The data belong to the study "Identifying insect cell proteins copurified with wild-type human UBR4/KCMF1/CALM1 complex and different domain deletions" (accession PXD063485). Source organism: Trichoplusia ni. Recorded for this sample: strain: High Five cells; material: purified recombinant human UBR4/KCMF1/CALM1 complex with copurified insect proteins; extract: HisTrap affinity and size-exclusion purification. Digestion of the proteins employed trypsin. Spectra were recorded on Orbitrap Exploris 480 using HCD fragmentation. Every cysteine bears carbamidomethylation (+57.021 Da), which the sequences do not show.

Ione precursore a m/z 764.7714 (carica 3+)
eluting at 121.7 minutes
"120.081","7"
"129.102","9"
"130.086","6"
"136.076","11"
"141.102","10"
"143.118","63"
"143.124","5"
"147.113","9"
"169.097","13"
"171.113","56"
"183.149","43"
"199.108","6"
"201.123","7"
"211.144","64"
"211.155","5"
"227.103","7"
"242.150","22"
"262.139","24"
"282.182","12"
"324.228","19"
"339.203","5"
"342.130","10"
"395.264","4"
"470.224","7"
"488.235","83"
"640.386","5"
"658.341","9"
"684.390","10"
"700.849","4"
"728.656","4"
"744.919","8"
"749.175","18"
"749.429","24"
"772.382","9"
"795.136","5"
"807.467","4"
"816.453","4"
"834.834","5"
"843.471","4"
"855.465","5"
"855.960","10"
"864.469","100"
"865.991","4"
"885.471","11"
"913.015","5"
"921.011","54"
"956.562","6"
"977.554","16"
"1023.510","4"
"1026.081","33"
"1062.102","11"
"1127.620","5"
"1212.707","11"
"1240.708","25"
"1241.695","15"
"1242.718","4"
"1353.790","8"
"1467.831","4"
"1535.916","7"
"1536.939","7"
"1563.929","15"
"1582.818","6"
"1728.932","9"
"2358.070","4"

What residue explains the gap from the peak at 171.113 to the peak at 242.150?
The observed gap, 71.037, agrees with the residue mass of alanine (A), 71.037.

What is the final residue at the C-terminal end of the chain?
Lysine (K)

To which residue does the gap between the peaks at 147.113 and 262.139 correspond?
The residue mass of aspartate (D) is 115.027, which matches the gap of 115.026.

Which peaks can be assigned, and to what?
120.081 = imm. F | 129.102 = y1-H2O | 130.086 = y1-NH3 | 141.102 = int AP-CO | 143.118 = a2 | 147.113 = y1 | 169.097 = int AP | 171.113 = b2 | 183.149 = int PI-CO | 199.108 = int PE-CO | 201.123 = int SI | 211.144 = int PI | 227.103 = int PE | 242.150 = b3 | 262.139 = y2 | 282.182 = int IAP | 324.228 = int PIL | 339.203 = b4 | 342.130 = int PED | 395.264 = int IAPI | 470.224 = y4-H2O | 488.235 = y4 | 658.341 = y6 | 684.390 = y18³⁺ | 772.382 = y7 | 855.465 = y15-H2O²⁺ | 855.960 = y15-NH3²⁺ | 864.469 = y15²⁺ | 885.471 = y8 | 921.011 = y16²⁺ | 977.554 = y17²⁺ | 1026.081 = y18²⁺

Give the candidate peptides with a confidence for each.
GIAPILPLFRESILNGLPEDK
Assignment confidence: confident